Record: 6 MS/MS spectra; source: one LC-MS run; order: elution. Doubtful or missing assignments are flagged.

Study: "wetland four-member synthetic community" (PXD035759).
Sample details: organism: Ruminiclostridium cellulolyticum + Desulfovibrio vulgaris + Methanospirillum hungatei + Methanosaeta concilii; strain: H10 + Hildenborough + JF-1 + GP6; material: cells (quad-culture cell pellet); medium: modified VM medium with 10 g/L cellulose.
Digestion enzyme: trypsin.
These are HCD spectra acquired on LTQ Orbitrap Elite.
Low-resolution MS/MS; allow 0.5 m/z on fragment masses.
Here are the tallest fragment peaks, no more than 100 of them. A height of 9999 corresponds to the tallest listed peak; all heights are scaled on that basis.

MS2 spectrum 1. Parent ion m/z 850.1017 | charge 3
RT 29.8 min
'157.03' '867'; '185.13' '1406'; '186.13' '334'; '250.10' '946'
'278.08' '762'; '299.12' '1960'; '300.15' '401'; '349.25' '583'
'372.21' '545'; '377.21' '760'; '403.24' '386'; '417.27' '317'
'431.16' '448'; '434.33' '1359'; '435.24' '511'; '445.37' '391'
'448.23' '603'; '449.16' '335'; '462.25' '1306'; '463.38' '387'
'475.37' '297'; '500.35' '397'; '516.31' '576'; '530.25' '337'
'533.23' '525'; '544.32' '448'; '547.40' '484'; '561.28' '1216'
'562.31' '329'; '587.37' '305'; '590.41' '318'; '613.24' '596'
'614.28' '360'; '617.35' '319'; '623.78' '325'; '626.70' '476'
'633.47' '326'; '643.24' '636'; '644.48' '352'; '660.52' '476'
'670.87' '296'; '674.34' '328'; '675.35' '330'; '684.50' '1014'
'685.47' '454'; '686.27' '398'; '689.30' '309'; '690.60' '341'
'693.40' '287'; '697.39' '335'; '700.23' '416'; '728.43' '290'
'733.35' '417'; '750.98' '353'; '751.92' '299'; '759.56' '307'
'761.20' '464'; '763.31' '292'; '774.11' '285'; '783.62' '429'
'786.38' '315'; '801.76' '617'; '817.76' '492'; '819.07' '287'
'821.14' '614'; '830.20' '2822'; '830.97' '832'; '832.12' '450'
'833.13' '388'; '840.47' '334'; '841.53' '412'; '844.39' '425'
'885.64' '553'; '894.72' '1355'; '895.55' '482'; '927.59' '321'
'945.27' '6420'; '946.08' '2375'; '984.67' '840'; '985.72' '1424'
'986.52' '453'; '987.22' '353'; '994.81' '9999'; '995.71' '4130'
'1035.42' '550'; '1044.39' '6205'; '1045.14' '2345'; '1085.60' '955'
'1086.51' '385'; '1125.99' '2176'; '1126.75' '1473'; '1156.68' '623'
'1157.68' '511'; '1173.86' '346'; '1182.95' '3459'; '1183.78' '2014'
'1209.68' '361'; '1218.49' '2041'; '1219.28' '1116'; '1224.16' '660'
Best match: not identified

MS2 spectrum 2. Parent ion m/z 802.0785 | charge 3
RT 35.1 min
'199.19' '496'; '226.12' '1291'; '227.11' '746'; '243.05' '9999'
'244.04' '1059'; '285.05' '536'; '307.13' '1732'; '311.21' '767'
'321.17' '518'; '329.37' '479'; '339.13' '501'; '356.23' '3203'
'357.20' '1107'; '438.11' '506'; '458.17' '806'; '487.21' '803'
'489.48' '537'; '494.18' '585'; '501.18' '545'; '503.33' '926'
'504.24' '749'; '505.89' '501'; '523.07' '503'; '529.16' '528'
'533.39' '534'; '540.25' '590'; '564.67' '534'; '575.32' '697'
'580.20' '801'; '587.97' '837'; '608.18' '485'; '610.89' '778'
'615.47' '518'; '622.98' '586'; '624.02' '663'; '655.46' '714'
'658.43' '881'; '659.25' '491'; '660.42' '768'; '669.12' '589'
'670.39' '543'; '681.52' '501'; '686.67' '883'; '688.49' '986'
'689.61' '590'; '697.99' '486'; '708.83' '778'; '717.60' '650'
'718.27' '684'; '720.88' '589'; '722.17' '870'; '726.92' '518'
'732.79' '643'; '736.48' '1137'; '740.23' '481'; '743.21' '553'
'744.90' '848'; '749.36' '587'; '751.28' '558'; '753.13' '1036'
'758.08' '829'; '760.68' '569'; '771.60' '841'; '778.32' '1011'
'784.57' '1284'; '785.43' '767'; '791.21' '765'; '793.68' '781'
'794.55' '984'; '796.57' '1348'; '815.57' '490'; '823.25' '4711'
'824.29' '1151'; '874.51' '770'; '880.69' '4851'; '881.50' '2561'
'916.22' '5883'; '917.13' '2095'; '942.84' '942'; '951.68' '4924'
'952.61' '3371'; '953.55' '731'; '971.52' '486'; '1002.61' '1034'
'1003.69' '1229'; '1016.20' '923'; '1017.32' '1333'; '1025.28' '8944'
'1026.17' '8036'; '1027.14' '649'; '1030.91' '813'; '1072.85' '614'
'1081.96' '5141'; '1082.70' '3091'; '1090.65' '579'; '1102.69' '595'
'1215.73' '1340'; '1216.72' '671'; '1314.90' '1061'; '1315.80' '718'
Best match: NQIFAAN[Deamidated]GSSVVNVQADNTGRLK
ID confidence: 60%
Other candidates: NQIFAANGSSVVNVQ[Deamidated]ADNTGRLK, probability 25%
Interpreted peaks (best match):
226.12	b2-NH3
243.05	b2
356.23	b3
357.20	b3 isotope
503.33	b4
688.49	y6
794.55	y15++
823.25	y16++
874.51	y8
880.69	y17++
916.22	y18++ or b18++
951.68	y19++
1002.61	y9
1016.20	y20-H2O++
1025.28	y20++
1081.96	y21++
1090.65	b11
1215.73	y11
1216.72	y11 isotope
1314.90	y12
1315.80	y12 isotope

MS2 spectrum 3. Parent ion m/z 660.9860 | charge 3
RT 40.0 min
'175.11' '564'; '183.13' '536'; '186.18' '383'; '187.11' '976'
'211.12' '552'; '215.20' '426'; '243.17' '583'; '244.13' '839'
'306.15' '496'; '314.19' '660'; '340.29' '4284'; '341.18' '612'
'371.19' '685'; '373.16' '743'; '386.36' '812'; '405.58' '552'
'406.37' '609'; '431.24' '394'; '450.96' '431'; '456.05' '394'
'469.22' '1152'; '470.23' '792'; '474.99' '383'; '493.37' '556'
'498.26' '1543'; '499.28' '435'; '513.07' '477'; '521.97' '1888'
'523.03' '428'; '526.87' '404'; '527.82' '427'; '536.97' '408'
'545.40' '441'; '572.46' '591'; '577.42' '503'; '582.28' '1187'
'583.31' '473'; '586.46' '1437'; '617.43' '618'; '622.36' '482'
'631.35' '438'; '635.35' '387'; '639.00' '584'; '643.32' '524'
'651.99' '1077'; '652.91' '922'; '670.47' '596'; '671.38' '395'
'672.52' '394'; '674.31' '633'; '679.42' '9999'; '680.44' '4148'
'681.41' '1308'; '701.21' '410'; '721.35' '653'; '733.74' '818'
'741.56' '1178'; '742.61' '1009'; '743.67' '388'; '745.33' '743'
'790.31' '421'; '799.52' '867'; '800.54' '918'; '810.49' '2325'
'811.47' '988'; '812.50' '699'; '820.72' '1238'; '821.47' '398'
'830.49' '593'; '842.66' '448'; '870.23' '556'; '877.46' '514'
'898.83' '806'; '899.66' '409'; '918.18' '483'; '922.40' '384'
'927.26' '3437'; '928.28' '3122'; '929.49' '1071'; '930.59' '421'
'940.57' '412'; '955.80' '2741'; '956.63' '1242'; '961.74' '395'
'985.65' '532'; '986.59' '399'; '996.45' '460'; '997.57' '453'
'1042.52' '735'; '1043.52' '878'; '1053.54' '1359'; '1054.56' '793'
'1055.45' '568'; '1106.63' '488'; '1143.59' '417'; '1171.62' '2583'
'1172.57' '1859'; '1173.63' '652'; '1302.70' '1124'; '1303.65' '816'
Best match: AGGGVRPGFEGGQ[Deamidated]MPLYMR
ID confidence: 99%
Other candidates: none close
Chemical formula: C86H133N25O25S2
Calculated mass: 1979.9346 Da
Error: +0.8 ppm
Interpreted peaks:
175.11	y1
186.18	b3
243.17	b4
306.15	y2
340.29	y5++
469.22	y3
493.37	b11++
498.26	b6
499.28	b6 isotope
521.97	b12++
582.28	y4
583.31	y4 isotope
586.46	b13++
635.35	b8-NH3
651.99	b14++
679.42	y5
680.44	y5 isotope
799.52	b9
810.49	y6
811.47	y6 isotope
820.72	y14++
898.83	y16++
922.40	y7-NH3
927.26	y17++
955.80	y18++
985.65	b11
986.59	b11 isotope
996.45	y8
1042.52	b12
1053.54	y9
1054.56	y9 isotope
1171.62	b13
1172.57	b13 isotope
1302.70	b14
1303.65	b14 isotope

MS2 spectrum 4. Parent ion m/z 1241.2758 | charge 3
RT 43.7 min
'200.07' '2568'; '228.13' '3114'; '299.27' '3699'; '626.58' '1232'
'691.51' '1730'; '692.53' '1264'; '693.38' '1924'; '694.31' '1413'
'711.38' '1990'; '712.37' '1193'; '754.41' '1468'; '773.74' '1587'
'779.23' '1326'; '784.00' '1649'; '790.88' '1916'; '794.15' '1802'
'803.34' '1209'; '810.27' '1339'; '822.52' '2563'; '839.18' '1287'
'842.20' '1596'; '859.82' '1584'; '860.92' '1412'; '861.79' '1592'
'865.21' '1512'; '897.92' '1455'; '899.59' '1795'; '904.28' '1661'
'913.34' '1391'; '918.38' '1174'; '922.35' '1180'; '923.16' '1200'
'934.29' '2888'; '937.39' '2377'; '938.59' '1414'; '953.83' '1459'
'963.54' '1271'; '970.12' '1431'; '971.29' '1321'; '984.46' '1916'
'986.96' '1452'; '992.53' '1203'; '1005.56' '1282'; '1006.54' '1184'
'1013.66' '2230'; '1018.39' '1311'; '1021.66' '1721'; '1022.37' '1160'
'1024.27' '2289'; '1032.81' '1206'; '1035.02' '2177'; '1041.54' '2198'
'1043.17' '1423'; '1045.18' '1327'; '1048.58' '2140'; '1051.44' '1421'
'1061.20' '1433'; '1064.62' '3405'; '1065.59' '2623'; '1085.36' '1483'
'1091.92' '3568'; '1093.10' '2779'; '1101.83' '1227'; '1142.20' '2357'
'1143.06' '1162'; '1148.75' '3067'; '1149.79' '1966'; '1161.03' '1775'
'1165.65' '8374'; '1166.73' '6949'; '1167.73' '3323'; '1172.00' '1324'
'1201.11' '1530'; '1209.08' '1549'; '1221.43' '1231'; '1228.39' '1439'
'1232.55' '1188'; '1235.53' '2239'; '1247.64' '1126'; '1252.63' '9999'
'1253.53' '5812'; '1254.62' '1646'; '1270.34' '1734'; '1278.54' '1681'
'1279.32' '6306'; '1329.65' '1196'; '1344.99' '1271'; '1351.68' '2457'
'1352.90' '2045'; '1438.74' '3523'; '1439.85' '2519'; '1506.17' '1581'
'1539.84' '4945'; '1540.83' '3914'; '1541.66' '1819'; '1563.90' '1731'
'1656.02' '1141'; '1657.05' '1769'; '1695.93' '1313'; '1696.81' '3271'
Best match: NIAIGKN[Deamidated]PQQTPVSDIM[Oxidation]TTGVTSVSPDMEMSQVTK
ID confidence: 60%
Other candidates: NIAIGKNPQ[Deamidated]QTPVSDIM[Oxidation]TTGVTSVSPDMEMSQVTK, probability 15%; NIAIGKNPQQ[Deamidated]TPVSDIM[Oxidation]TTGVTSVSPDMEMSQVTK, probability 5%; NIAIGKNPQQTPVSDIM[Oxidation]TTGVTSVSPDMEMSQVTK with an M+1 precursor, probability 5%
Interpreted peaks (best match):
228.13	b2
299.27	b3
693.38	y6
822.52	y7
913.34	b17++
963.54	b18++
1048.58	b10-NH3
1091.92	b21++
1148.75	b11-H2O
1149.79	b11-H2O isotope
1165.65	y10
1252.63	y11
1253.53	y11 isotope
1279.32	b25++
1351.68	y12
1438.74	y13
1439.85	y13 isotope
1539.84	y14
1540.83	y14 isotope
1656.02	y31++
1695.93	y16

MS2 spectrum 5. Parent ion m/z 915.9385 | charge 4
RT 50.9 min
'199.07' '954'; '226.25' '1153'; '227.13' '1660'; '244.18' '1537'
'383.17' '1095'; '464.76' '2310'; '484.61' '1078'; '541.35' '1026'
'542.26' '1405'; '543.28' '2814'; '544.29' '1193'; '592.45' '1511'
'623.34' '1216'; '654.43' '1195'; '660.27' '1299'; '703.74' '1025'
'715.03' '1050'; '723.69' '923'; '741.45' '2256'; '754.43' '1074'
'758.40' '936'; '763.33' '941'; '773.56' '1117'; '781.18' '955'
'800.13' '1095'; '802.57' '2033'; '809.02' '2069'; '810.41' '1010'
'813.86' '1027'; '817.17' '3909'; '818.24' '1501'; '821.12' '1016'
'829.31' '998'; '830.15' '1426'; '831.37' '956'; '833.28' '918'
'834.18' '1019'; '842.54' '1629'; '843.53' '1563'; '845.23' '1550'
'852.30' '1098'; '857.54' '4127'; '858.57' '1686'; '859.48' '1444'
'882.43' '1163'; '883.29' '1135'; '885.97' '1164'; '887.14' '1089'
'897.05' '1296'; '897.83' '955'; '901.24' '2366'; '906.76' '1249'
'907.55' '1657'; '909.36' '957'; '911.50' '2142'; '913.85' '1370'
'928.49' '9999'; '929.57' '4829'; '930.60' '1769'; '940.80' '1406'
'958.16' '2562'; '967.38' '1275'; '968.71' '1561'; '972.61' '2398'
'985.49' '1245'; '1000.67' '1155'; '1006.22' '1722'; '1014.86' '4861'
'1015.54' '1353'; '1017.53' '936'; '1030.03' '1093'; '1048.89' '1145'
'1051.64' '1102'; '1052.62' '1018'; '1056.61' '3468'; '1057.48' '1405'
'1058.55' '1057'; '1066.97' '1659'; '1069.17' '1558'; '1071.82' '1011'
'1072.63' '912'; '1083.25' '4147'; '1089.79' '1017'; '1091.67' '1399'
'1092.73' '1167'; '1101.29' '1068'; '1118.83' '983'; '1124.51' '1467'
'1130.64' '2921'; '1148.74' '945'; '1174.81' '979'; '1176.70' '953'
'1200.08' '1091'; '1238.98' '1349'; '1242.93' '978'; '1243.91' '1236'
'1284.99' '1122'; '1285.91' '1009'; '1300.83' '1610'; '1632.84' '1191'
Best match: ALHM[Oxidation]GGDTSVAPFKDGSLNIPESGNGYPDILDEAR with an M+1 precursor
ID confidence: 98%
Other candidates: none close
Chemical formula: C157H243N43O56S
Calculated mass: 3658.7210 Da
Interpreted peaks:
715.03	b14++
817.17	y15++
857.54	b26+++
901.24	b18++
928.49	y8
929.57	y8 isotope
958.16	b19++
985.49	b10
1014.86	b20++
1056.61	b11
1057.48	b11 isotope
1091.67	y9
1092.73	y9 isotope
1130.64	y10-H2O
1148.74	y10
1300.83	b13
1632.84	y15

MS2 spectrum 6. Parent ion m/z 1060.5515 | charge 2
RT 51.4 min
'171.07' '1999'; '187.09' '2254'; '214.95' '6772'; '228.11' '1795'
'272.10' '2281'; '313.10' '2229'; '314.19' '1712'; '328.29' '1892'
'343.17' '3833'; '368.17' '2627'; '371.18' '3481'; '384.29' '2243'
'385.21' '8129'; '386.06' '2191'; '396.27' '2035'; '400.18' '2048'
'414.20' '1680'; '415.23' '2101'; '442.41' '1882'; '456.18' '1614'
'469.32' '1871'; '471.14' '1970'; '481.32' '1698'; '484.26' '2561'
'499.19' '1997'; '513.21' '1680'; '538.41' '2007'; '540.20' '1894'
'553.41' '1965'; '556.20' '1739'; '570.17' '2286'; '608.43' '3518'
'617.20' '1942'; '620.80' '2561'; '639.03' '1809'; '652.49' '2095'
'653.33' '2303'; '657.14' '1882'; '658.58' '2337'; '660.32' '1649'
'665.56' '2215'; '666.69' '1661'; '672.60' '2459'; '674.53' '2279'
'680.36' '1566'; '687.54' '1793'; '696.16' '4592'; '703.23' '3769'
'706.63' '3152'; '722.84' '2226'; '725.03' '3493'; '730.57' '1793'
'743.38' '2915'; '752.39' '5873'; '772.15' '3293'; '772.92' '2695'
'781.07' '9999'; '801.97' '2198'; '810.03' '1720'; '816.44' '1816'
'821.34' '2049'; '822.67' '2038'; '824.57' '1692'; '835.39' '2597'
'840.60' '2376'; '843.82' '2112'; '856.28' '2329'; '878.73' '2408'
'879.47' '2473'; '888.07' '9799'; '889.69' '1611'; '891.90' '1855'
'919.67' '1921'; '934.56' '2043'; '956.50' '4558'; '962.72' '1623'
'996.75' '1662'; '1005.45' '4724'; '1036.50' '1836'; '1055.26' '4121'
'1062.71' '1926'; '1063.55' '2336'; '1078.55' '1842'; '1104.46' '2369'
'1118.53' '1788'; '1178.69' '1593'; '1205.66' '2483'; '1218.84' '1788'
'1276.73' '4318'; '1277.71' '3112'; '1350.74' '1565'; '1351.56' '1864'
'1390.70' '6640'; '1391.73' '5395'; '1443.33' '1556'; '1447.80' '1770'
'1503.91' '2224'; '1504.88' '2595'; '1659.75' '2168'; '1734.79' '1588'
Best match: VDLGGGGTIAQHVANLGVDVLD
ID confidence: 99%
Other candidates: none close
Chemical formula: C91H150N26O32
Calculated mass: 2119.0909 Da
Error: -1.2 ppm
Interpreted peaks:
187.09	a2
214.95	b2
328.29	b3
385.21	b4
386.06	b4 isotope
414.20	a5
442.41	b5
471.14	a6
481.32	b6-H2O
499.19	b6
556.20	b7
617.20	y6
657.14	b8
696.16	b15++
730.57	y7
752.39	b9-H2O or b16++
781.07	b17++
888.07	b19++ or y19-H2O++
1205.66	b13
1276.73	b14
1277.71	b14 isotope
1350.74	y13
1390.70	b15
1391.73	b15 isotope
1503.91	b16
1504.88	b16 isotope
1659.75	b18